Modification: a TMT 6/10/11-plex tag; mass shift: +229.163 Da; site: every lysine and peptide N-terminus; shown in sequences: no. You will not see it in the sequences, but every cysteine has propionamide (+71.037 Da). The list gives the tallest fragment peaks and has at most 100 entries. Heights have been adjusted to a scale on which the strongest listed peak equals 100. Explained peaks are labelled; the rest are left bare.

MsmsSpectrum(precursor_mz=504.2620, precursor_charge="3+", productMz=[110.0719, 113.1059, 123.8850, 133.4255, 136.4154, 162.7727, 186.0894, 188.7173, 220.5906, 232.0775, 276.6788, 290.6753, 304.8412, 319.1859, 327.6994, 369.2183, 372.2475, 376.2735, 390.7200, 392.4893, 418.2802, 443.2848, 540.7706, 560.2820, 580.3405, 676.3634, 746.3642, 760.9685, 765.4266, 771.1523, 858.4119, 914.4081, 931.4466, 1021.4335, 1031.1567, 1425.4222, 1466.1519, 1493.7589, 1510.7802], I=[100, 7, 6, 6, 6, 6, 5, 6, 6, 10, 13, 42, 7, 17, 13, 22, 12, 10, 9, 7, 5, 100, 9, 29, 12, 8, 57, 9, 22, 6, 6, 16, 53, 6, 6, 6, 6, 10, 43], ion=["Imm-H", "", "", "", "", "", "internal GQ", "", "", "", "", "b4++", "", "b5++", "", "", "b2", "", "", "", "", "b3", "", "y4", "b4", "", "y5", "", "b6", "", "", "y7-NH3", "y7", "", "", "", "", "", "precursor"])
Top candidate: AAAHGQWEQQR
Chance of being right: 99%
Modifications: only the fixed ones
Formula: C62[13C]4H100N21[15N]O19
Precursor mass error: +0.1 ppm
Cleavages seen: 6 of 10
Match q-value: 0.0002
From protein: Coiled-coil domain-containing protein 177 (Ccdc177, Q3UHB8)
Species: Mus musculus
Precursor neutral mass: 1509.764 Da
Residues the ladder does not order: A1-A2, E8-R11

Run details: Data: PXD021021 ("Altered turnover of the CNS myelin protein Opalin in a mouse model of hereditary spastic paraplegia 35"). Sample: Mus musculus. Protease: trypsin. Note that the instrument was LTQ Orbitrap Velos. Fragment m/z values are singly charged equivalents where a charge could be assigned, and as recorded otherwise.